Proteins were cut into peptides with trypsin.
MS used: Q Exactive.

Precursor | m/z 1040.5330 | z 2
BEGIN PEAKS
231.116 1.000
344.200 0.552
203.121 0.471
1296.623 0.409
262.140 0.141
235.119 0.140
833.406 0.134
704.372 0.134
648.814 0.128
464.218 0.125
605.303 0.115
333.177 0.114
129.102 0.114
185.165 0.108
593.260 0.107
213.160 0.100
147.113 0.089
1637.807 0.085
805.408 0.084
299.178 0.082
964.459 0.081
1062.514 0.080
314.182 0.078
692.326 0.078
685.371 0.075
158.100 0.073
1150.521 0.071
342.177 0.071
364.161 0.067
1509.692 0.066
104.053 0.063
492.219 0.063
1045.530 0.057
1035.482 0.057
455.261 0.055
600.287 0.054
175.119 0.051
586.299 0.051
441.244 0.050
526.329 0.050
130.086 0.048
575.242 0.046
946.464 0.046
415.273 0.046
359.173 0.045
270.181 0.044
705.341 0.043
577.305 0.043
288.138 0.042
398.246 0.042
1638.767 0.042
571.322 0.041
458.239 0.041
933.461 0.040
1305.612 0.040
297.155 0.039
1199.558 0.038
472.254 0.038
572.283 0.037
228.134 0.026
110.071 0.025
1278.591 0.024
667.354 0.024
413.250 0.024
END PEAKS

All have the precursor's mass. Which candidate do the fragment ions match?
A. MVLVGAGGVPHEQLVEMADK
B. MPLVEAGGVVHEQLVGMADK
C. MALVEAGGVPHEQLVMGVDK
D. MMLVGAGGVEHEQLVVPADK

Which one? A, MVLVGAGGVPHEQLVEMADK. Matches among the b and y ions: 18 for A, 4 for B, 3 for C and 3 for D.

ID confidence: 99%
Assigned peaks:
147.113  y1 +K
262.140  y2 +D
333.177  y3 +A
464.218  y4 +M
593.260  y5 +E
692.326  y6 +V
805.408  y7 +L
933.461  y8 +Q
1062.514  y9 +E
1199.558  y10 +H
600.287  y10++
1296.623  y11 +P
648.814  y11++
1637.807  y16
231.116  b2 +MV
344.200  b3 +L
571.322  b6 +VGA
685.371  b8 +GG
129.102  y1-H2O
130.086  y1-NH3
575.242  y5-H2O
667.354  b8-H2O
203.121  a2
185.165  internal-VL-CO
213.160  internal-VL
228.134  internal-VGA
235.119  internal-PH
270.181  internal-LVG
364.161  internal-PHE
492.219  internal-PHEQ
605.303  internal-PHEQL
704.372  internal-PHEQLV
104.053  immonium M
110.071  immonium H